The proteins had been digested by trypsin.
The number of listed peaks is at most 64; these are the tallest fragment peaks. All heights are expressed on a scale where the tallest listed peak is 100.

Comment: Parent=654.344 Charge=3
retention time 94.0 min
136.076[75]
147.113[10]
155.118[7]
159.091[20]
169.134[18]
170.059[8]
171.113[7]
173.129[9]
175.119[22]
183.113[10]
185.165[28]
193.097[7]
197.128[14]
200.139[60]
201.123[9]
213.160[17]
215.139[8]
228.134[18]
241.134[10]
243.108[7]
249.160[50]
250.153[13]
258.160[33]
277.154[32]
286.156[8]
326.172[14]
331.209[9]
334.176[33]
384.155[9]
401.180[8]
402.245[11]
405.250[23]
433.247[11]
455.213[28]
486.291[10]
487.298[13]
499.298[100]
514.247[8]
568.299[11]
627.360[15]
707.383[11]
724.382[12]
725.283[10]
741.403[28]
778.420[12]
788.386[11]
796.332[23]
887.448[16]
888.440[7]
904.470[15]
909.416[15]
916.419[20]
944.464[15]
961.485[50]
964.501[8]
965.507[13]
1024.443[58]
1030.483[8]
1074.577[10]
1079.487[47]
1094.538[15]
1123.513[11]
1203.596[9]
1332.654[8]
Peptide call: YIGVPVEEIGYNQPAGVR
Reliability: secure, 99%
Chemical formula: C89H137N23O27
Intensity explained: 55%
Backbone bonds with an ion: 14 of 17
Stretches of unproven order: Y1-I2, P5-V6, G16-V17
Fragment assignments:
y1 175.119
y3 331.209
y4 402.245
y5 499.298
y5^2 250.153
y6 627.360
y7 741.403
y8 904.470
y9 961.485
y10 1074.577
y11 1203.596
y12 1332.654
b2 277.154
b3 334.176
b4 433.247
b8 887.448
y7-NH3 724.382
y9-NH3 944.464
a2 249.160
a4 405.250
internal VP-CO 169.134
internal IG 171.113
internal VP 197.128
internal AGV 228.134
internal NQ 243.108
internal PVE 326.172
internal PVEE 455.213
internal PVEEI 568.299
imm. Y 136.076